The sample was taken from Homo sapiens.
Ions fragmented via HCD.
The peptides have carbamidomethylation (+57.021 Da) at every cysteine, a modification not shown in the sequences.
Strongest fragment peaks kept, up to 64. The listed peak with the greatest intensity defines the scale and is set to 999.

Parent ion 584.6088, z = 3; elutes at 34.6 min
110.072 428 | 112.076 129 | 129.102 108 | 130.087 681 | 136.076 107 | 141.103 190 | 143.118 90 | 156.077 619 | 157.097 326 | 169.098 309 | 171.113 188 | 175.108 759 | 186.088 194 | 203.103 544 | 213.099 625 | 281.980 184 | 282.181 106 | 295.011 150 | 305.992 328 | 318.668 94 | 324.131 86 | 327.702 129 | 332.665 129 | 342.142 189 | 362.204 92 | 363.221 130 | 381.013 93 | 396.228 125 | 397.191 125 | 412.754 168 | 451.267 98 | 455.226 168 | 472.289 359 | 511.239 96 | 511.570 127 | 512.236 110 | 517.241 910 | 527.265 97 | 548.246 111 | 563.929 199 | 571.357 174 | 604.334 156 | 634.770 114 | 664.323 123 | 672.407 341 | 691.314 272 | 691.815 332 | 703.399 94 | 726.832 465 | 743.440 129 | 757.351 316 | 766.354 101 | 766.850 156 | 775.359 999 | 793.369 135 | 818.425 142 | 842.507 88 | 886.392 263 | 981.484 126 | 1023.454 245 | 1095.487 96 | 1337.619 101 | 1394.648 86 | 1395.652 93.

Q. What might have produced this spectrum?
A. TTPALNMHESSQLEGH, probability 0.99

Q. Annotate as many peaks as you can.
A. 110.072 -> H immonium; 141.103 -> PA-CO internal; 156.077 -> y1; 169.098 -> PA internal; 175.108 -> a2; 203.103 -> b2; 213.099 -> y2; 282.181 -> PAL internal; 324.131 -> y3-H2O; 342.142 -> y3; 396.228 -> PALN internal; 455.226 -> y4; 517.241 -> y14^3+; 527.265 -> PALNM internal; 634.770 -> y11^2+; 664.323 -> PALNMH internal; 691.314 -> y12^2+; 691.815 -> y12^2+ isotope; 726.832 -> y13^2+; 757.351 -> y7; 766.354 -> y14-H2O^2+; 766.850 -> y14-NH3^2+; 775.359 -> y14^2+; 886.392 -> y8; 1023.454 -> y9